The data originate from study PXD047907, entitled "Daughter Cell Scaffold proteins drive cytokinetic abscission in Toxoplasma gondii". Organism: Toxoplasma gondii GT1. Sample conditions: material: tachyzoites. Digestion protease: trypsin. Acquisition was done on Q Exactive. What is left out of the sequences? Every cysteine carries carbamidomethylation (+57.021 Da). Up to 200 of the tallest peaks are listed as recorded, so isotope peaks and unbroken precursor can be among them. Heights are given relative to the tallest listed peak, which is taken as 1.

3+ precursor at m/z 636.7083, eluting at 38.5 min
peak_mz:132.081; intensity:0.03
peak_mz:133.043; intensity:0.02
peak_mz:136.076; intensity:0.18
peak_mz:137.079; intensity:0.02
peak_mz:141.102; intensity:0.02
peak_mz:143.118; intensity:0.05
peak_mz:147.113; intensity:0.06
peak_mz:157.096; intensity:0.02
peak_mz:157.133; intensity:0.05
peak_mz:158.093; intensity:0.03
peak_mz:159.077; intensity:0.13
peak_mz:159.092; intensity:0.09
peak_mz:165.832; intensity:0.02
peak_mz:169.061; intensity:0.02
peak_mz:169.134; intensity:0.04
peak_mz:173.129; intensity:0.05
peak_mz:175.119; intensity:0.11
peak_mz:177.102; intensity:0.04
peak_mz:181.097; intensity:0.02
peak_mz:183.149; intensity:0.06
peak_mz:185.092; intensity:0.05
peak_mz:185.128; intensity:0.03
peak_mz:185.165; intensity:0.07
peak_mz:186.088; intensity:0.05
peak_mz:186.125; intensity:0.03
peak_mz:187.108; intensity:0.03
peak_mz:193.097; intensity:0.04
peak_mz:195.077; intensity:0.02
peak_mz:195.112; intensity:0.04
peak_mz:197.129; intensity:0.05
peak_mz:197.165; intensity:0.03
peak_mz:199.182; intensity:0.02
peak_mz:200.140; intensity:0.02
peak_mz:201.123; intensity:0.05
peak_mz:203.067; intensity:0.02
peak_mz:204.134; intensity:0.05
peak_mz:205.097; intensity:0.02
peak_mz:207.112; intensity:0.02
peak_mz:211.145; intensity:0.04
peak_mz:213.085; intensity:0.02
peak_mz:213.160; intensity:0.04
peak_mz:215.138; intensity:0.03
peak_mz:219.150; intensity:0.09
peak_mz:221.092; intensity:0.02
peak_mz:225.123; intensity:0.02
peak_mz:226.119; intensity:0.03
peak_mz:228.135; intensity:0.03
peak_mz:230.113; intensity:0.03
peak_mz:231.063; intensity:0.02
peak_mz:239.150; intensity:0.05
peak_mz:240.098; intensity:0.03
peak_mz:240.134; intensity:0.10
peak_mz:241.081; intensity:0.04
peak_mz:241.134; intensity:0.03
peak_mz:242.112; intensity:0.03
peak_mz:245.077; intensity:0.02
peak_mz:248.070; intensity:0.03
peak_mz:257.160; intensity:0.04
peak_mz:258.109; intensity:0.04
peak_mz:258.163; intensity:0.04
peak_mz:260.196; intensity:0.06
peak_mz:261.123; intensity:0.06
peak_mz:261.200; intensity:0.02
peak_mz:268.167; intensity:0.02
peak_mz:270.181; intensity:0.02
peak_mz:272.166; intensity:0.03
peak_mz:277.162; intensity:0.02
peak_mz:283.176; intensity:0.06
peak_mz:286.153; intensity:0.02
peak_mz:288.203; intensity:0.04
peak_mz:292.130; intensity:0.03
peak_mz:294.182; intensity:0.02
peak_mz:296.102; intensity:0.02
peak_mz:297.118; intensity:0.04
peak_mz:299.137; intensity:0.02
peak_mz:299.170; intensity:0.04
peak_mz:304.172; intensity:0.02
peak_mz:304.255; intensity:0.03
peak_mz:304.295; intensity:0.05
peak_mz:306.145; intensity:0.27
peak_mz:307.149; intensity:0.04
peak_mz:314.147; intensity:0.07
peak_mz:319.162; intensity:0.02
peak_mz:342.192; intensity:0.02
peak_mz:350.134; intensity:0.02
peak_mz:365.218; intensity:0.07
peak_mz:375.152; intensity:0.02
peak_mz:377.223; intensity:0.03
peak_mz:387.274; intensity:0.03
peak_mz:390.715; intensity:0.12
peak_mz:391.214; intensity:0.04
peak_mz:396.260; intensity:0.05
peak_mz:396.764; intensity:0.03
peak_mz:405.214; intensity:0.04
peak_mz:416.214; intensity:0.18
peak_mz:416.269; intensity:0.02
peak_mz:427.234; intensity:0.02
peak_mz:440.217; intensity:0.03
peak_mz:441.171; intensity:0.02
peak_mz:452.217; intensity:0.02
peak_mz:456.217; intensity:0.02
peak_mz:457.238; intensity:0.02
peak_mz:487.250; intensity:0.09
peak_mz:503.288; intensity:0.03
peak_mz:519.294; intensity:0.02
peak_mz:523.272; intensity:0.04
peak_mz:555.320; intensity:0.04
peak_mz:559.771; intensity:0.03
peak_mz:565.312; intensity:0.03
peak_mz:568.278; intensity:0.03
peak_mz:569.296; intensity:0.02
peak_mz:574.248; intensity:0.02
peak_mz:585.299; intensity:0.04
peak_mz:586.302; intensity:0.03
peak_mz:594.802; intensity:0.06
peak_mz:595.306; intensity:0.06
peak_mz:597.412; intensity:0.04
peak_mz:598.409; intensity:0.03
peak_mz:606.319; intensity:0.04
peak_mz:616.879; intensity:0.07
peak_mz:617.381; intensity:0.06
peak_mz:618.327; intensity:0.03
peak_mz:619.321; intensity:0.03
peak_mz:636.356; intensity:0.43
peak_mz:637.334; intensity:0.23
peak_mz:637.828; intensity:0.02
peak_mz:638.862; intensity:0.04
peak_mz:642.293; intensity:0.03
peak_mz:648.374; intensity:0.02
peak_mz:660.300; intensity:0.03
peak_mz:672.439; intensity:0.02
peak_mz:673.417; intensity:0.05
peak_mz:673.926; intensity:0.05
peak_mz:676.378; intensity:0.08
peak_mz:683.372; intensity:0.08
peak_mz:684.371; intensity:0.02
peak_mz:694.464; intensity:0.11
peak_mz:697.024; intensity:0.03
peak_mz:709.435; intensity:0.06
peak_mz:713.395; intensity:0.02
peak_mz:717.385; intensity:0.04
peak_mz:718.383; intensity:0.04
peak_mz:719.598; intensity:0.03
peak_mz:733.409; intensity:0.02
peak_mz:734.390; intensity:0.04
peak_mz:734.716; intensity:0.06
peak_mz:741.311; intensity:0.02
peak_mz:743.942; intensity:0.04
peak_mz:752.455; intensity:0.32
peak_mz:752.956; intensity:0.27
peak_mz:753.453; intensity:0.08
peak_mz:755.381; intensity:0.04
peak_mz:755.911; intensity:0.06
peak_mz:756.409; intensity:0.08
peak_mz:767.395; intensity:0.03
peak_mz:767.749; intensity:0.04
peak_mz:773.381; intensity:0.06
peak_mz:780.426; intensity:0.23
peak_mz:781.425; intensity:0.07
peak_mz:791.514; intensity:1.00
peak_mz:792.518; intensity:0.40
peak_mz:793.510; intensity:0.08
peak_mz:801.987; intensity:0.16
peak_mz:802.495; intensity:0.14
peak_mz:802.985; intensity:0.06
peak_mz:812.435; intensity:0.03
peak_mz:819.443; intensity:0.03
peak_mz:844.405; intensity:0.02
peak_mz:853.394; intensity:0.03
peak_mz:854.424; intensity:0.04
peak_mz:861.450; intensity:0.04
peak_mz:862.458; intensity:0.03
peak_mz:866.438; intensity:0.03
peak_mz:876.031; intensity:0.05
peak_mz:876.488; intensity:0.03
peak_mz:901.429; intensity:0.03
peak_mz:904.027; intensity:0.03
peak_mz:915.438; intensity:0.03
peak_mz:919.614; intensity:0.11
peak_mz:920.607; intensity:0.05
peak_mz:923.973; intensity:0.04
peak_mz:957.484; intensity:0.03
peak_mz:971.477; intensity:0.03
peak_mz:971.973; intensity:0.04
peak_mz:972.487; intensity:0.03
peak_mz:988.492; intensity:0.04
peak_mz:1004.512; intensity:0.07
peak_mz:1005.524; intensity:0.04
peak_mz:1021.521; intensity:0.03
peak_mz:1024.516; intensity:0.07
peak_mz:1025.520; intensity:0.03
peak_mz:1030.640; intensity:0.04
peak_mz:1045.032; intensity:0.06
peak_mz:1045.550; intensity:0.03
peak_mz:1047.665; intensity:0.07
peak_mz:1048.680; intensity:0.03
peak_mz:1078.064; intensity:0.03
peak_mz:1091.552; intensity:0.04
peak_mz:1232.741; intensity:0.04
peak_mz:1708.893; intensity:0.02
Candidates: {"TGFVSALGQQKPPPIVLR": "99%"}
Modifications: none; Precursor mass error: +2.0 ppm; Measured neutral mass: 1907.103 Da; Order taken from the database: S5-A6, G8-Q9, P14-I15
Fragment annotation:
791.51: y(7)
792.52: y(7) iso1
752.46: y(14)(2+)
306.15: b(3)
752.96: y(14)(2+) iso1
801.99: y(15)(2+)
802.50: y(15)(2+) iso1
159.08: b(2)
919.61: y(8)
175.12: y(1)
694.46: y(6)
753.45: y(14)(2+) iso2
676.38: b(7)
616.88: y(11)(2+)
314.15: internal GQQ
1047.67: y(9)
617.38: y(11)(2+) iso1
673.42: y(12)(2+)
396.26: y(7)(2+)
1030.64: y(9)-17
743.94: y(14)-17(2+)
1232.74: y(11)
299.17: internal LGQ
597.41: y(5)
405.21: b(4)
307.15: b(3) iso1
861.45: b(9)
288.20: y(2)
972.49: b(10)-17
158.09: y(1)-17
396.76: y(7)(2+) iso1
862.46: b(9) iso1
904.03: y(17)(2+)
387.27: y(3)
648.37: a(7)